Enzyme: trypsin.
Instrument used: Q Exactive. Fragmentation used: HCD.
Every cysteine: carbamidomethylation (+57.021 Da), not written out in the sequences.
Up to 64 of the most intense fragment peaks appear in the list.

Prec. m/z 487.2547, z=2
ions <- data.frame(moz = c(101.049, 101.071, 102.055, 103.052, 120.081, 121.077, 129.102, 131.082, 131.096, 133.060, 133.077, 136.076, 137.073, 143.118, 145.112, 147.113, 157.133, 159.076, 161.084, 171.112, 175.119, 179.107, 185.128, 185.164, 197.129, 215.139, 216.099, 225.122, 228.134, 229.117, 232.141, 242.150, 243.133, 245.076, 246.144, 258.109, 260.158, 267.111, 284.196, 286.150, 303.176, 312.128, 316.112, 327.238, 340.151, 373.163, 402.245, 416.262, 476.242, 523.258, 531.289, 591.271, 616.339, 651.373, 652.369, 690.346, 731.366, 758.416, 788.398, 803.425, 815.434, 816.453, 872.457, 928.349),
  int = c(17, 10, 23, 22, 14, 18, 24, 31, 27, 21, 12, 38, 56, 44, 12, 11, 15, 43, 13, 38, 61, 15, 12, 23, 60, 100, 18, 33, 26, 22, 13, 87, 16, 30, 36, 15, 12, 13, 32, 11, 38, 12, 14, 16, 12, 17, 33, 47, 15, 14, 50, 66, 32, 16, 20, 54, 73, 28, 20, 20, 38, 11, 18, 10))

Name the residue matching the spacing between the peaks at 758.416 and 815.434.
The gap equals 57.018 and corresponds to glycine (G), which has a residue mass of 57.021.

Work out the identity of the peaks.
| m/z | ion |
|---|---|
| 175.119 | y(1) +R |
| 232.141 | y(2) +G |
| 402.245 | y(4) +GL |
| 531.289 | y(5) +E |
| 758.416 | y(8) +GGL |
| 815.434 | y(9) +G |
| 872.457 | y(10) +G |
| 159.076 | b(2) +TG |
| 216.099 | b(3) +G |
| 312.128 | b(5)-H2O |
| 131.082 | a(2) |
| 102.055 | immonium E |

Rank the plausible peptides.
TGGGGLEGLGR, 90%

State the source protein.
Eukaryotic translation initiation factor 3 subunit C (LOC112281649, A0A2K1KPT1), residues 825 to 835.

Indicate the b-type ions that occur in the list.
b2 and b3.

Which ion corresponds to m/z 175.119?
m/z 175.119 is assigned as y(1), that is, the last residue (R), charge 1+.